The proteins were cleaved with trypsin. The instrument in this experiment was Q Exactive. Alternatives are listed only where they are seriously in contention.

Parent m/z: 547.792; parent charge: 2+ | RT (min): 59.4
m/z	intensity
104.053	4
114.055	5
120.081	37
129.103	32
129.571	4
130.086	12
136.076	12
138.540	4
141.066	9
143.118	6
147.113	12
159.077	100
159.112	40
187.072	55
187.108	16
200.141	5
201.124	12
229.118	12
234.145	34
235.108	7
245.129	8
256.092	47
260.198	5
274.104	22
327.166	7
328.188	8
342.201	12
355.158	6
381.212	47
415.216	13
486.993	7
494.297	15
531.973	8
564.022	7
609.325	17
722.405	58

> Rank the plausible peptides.
* DASVIDIFSK: secure, 99%

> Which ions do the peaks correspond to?
147.113 y1, 234.145 y2, 381.212 y3, 494.297 y4, 609.325 y5, 722.405 y6, 187.072 b2, 274.104 b3, 129.103 y1-H2O, 130.086 y1-NH3, 256.092 b3-H2O, 355.158 b4-H2O, 159.077 a2, 159.112 internal SV-CO, 187.108 internal SV, 201.124 internal ID-CO, 229.118 internal ID, 235.108 internal FS, 328.188 internal VID, 342.201 internal IDI, 415.216 internal SVID, 120.081 imm(F)

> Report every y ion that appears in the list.
y1, y2, y3, y4, y5 and y6.

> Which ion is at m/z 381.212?
The annotation at m/z 381.212 is y3, which stands for the last 3 residues (FSK), charge 1+.

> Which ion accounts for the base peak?
It is a2 at m/z 159.077: the first 2 residues (DA), charge 1+, minus CO.